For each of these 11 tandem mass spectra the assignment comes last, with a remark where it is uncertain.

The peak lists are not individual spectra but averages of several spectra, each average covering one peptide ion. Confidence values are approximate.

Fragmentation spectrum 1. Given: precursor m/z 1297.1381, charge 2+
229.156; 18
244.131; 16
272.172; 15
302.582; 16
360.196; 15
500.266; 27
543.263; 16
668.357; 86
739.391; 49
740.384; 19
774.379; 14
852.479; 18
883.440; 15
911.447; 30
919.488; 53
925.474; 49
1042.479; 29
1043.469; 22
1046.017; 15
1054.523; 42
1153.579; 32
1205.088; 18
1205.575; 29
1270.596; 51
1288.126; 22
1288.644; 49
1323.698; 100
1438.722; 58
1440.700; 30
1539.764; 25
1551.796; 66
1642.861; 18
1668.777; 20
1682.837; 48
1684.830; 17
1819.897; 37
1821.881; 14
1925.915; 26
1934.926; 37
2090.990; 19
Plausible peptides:
1. ALGNFGVDHMLDGLVEWAPAPMPR 0.99
Annotation: y2 (272.17), y4 (500.27), y6 (668.36), y7 (739.39), y8 (925.47), y9 (1054.52), y10 (1153.58), y12 (1323.70), y13 (1438.72), y14 (1551.80), y15 (1682.84), y16 (1819.90), y17 (1934.93), y19 (2090.99), y19^2 (1046.02), y22^2 (1205.09), b8 (774.38), b9 (911.45), b10 (1042.48), b12 (1270.60), b14 (1440.70), b15 (1539.76), b16 (1668.78), b18 (1925.92), b6-NH3 (543.26), a9 (883.44), precursor-H2O^2 (1288.13), precursor-NH3^2 (1288.64), y7 isotope (740.38), b10 isotope (1043.47), y22^2 isotope (1205.58)

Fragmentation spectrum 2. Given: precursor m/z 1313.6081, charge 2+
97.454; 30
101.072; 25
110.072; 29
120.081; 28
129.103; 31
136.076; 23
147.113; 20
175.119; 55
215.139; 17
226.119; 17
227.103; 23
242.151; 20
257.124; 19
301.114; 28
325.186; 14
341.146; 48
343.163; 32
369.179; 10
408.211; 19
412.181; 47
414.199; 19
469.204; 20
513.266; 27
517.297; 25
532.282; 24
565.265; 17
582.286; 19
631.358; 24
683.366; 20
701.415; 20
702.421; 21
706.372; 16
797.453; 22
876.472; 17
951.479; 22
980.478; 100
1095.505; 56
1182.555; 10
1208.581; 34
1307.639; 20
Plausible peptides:
1. AAPENAVAN(deam)AYDMVIN(deam)GYEVGGGSVR 0.45
2. AAPEN(deam)AVANAYDMVIN(deam)GYEVGGGSVR 0.40
These differ only in where the modification sits.
Annotation under the best match: y1 (175.12), y6 (532.28), y7 (631.36), y10 (980.48), y11 (1095.51), y12 (1208.58), y13 (1307.64), b4 (369.18), internal AVA (242.15), internal PEN (341.15), internal EVGG (343.16), internal APEN (412.18), internal ENAV (414.20), internal PENAVA (582.29), Y immonium (136.08)

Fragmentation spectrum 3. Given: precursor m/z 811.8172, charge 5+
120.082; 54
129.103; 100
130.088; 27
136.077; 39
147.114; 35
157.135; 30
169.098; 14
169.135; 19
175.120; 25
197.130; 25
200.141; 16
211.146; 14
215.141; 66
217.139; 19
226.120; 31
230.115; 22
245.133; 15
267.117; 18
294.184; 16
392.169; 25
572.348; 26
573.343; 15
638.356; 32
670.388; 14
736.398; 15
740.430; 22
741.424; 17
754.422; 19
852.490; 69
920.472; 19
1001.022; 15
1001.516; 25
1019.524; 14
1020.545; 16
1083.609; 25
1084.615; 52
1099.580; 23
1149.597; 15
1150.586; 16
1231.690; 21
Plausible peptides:
1. AKNALATIAQAQEESLGDN(deam)KPADDLLNLEGVDRDLAFK 0.30
2. AKNALATIAQAQEESLGDNKPADDLLN(deam)LEGVDRDLAFK 0.25
These differ only in where the modification sits.
Annotation under the best match: y1 (147.11), y2 (294.18), y9 (1020.55), y10 (1149.60), y18^2 (1001.02), b2 (200.14), b7 (670.39), y1-H2O (129.10), y1-NH3 (130.09), y13-H2O^2 (736.40), b20-NH3^2 (1019.52), F immonium (120.08), y18^2 isotope (1001.52), y10 isotope (1150.59)

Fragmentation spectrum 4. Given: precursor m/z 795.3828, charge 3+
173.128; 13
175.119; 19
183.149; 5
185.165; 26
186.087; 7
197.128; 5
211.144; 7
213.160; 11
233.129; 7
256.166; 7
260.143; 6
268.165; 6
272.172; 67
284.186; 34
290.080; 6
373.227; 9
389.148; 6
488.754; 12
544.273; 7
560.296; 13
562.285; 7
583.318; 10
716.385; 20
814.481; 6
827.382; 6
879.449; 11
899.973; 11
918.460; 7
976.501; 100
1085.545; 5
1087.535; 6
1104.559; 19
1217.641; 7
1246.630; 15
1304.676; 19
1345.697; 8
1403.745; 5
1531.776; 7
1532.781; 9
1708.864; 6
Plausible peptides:
1. AAISN(deam)SFC(cam)EVSLQPYGVFTHR 0.99
Annotation: y1 (175.12), y4 (560.30), y6 (716.39), y7 (879.45), y8 (976.50), y8^2 (488.75), y9 (1104.56), y10 (1217.64), y11 (1304.68), y12 (1403.75), y13 (1532.78), b3 (256.17), y9-NH3 (1087.54), y9-NH3^2 (544.27), internal C(cam)E (290.08), internal C(cam)EV (389.15)

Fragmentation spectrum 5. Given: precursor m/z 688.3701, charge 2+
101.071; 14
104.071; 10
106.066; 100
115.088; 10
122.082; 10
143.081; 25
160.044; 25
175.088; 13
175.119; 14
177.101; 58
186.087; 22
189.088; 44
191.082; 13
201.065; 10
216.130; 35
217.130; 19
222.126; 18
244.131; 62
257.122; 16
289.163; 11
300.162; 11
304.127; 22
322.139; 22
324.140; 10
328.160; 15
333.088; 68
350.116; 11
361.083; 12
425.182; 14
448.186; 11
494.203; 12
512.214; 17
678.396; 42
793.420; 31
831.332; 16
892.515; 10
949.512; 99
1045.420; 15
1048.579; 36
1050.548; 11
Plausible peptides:
1. AAGQVGVDYLINR 0.99
Annotation: y1 (175.12), y2 (289.16), y5 (678.40), y6 (793.42), y8 (949.51), y9 (1048.58), b2 (143.08), b4 (328.16), a2 (115.09), a4 (300.16), internal AGQ (257.12), Q immonium (101.07)

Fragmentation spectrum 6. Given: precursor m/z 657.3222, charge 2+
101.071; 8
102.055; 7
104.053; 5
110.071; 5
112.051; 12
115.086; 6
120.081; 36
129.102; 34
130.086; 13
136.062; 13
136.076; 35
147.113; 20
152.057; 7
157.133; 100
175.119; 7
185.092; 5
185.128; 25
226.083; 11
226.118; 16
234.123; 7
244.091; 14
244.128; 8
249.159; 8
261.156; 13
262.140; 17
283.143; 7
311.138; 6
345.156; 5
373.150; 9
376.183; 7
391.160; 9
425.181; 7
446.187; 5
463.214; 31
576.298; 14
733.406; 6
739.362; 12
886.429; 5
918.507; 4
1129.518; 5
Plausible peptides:
1. AIENFYISNN(deam)K 0.55
2. AIENFYISN(deam)NK 0.45
These differ only in where the modification sits.
Annotation under the best match: y1 (147.11), y2 (262.14), y3 (376.18), y4 (463.21), y5 (576.30), y6 (739.36), y7 (886.43), y9 (1129.52), b2 (185.13), y1-H2O (129.10), y1-NH3 (130.09), y2-H2O (244.13), y4-NH3 (446.19), a2 (157.13), internal EN-H2O (226.08), internal EN (244.09), internal FY-CO (283.14), internal FY (311.14), internal ENF-H2O (373.15), internal ENF (391.16), internal NFY (425.18), E immonium (102.06), F immonium (120.08), Y immonium (136.08)

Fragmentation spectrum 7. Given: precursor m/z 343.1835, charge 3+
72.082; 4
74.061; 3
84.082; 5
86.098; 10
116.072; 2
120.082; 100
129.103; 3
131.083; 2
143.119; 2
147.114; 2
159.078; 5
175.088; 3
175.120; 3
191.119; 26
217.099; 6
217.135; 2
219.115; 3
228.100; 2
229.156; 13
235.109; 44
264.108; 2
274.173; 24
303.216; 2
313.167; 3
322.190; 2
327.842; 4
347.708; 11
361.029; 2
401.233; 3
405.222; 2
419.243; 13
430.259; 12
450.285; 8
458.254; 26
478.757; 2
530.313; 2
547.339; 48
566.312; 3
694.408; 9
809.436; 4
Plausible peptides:
1. AFDFPFRK 0.99
Annotation: y1 (147.11), y1^2 (74.06), y2 (303.22), y3 (450.29), y4 (547.34), y4^2 (274.17), y5 (694.41), y5^2 (347.71), y6 (809.44), y6^2 (405.22), y7^2 (478.76), b2 (219.12), y1-H2O (129.10), y3-NH3^2 (217.14), y4-NH3 (530.31), a2 (191.12), internal PFR (401.23), K-NH3 immonium (84.08), F immonium (120.08)

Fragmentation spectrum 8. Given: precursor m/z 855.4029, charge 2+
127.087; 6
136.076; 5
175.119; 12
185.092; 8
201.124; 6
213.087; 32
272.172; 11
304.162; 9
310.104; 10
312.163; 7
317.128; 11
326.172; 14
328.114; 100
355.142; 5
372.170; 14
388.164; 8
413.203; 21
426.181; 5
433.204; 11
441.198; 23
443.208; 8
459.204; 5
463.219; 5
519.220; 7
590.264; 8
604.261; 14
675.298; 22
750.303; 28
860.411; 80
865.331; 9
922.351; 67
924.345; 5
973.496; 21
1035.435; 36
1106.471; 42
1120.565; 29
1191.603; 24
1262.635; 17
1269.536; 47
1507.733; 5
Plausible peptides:
1. AMGGMAAFIPSKDEER 0.99
Annotation: y1 (175.12), y2 (304.16), y3 (433.20), y7 (860.41), y8 (973.50), y9 (1120.57), y10 (1191.60), y11 (1262.64), y14 (1507.73), b4 (317.13)

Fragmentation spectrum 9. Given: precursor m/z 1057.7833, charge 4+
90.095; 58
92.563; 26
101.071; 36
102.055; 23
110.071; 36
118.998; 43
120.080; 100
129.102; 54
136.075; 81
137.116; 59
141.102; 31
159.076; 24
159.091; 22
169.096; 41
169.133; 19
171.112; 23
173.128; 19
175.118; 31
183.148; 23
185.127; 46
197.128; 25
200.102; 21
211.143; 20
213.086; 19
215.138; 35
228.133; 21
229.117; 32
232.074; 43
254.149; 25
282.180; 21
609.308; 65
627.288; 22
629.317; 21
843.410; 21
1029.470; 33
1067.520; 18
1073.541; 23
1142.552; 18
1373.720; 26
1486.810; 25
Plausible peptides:
1. AC(cam)IAGRVN(deam)GELVDACDLIENDAQLSIITAKDEEGLEIIR 0.60
Annotation: y1 (175.12), y9 (1073.54), y12 (1373.72), y13 (1486.81), b2 (232.07), b6 (629.32), b8 (843.41), b10 (1029.47), b11 (1142.55), Q immonium (101.07), E immonium (102.06)

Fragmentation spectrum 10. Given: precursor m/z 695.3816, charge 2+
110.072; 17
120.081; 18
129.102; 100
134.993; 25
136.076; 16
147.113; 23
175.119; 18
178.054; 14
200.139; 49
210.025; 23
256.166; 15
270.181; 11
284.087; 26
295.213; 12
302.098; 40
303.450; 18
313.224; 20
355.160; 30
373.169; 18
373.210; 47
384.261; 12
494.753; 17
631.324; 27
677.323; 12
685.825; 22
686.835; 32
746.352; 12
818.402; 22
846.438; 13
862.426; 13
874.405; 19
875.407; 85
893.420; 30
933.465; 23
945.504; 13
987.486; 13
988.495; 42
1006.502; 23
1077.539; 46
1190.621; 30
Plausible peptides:
1. AKIALFC(cam)NVPEK 0.99
Annotation: y1 (147.11), y3 (373.21), y6 (746.35), y7 (893.42), y8 (1006.50), y9 (1077.54), y10 (1190.62), b2 (200.14), b3 (313.22), b4 (384.26), y1-H2O (129.10), y7-H2O (875.41), y8-H2O (988.50), y8-H2O^2 (494.75), b3-H2O (295.21), F immonium (120.08)

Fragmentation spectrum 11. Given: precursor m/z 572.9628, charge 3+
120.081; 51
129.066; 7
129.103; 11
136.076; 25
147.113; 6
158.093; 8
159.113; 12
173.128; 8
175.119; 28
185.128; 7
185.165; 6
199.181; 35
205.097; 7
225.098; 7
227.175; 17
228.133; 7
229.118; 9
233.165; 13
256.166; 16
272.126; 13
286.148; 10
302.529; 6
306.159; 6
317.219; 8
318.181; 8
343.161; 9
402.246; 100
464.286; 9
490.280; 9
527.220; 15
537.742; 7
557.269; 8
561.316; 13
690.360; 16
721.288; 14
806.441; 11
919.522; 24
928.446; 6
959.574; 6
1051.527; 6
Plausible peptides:
1. AGSILSHDFVEAALMR 0.99
Annotation: y1 (175.12), y2 (306.16), y4 (490.28), y5 (561.32), y6 (690.36), y9 (1051.53), b2 (129.07), b9 (928.45), y1-NH3 (158.09), internal AAL (256.17), internal EAA (272.13), F immonium (120.08)

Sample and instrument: The analysed material came from Escherichia coli. Peptides were fragmented with HCD.